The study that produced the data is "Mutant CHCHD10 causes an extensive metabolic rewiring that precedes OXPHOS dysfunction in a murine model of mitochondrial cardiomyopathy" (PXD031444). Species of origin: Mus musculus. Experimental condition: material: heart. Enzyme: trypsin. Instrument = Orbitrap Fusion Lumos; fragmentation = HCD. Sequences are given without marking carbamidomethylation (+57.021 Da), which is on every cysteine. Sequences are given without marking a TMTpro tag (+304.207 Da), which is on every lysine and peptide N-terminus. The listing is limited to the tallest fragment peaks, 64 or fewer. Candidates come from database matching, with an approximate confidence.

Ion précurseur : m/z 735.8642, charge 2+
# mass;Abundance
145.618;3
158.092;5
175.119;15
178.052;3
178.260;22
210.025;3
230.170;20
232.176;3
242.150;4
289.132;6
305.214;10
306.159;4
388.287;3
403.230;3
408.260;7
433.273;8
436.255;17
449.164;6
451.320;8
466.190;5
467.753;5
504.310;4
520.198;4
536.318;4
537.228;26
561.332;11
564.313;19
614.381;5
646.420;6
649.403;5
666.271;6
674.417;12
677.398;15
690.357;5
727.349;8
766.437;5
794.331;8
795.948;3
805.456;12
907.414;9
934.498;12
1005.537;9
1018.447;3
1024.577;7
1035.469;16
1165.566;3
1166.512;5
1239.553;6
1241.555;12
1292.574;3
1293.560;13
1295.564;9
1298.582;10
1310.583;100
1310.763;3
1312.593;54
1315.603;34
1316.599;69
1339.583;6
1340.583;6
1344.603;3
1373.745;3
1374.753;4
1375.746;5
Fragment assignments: 158.092 (y1-NH3), 175.119 (y1), 289.132 (y2-NH3), 305.214 (whole tag), 306.159 (y2), 408.260 (a1), 436.255 (b1), 449.164 (y3-NH3), 466.190 (y3), 520.198 (y4-NH3), 536.318 (a2), 537.228 (y4), 564.313 (b2), 649.403 (a3), 666.271 (y5), 677.398 (b3), 727.349 (precursor-NH3++), 794.331 (y6), 805.456 (b4), 907.414 (y7), 934.498 (b5), 1005.537 (b6), 1018.447 (y8-NH3), 1035.469 (y8), 1165.566 (b7)
Rank 1: MQLQEACMR, confident
Modified residues: only the fixed ones; Molecular formula: C53[13C]7H104N16[15N]2O18S3; Precursor error: +1.7 ppm; Share of listed intensity explained: 32%